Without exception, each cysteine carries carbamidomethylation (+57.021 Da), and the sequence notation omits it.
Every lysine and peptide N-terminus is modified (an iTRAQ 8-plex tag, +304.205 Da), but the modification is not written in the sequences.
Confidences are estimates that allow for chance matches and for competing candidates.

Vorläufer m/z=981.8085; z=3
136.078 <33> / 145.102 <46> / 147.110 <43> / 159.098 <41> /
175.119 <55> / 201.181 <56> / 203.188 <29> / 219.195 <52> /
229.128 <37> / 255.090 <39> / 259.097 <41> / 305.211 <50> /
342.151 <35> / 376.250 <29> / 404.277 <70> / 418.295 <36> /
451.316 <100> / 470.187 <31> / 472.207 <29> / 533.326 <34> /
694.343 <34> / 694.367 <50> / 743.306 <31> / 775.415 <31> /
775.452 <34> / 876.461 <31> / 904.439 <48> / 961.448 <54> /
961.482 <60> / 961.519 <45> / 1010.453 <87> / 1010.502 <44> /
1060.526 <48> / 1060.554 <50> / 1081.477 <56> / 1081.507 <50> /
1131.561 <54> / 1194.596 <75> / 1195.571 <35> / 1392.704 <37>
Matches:
1) VENQEGVANFDEILANSDAFMVAR	90%
Theoretical neutral mass: 2942.4387 Da
Matched intensity: 37%
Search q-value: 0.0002
Species: Arachis hypogaea
Precursor neutral mass: 2942.404 Da
Peak assignments: 175.119 y1 | 229.128 y2-NH3 | 305.211 whole tag | 404.277 b1 | 533.326 b2 | 694.367 y6 | 775.415 b4 | 961.482 b6 | 1010.453 y9 | 1060.554 b7 | 1081.507 y10 | 1194.596 y11 | 1392.704 b10

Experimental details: This sample is of Arachis hypogaea origin. Experimental condition: run type: fraction series; material: shell; extract: high-pH reversed-phase peptide fraction; itraq channels: mixed treatment conditions. The digestion used trypsin. Acquisition instrument: TripleTOF 5600.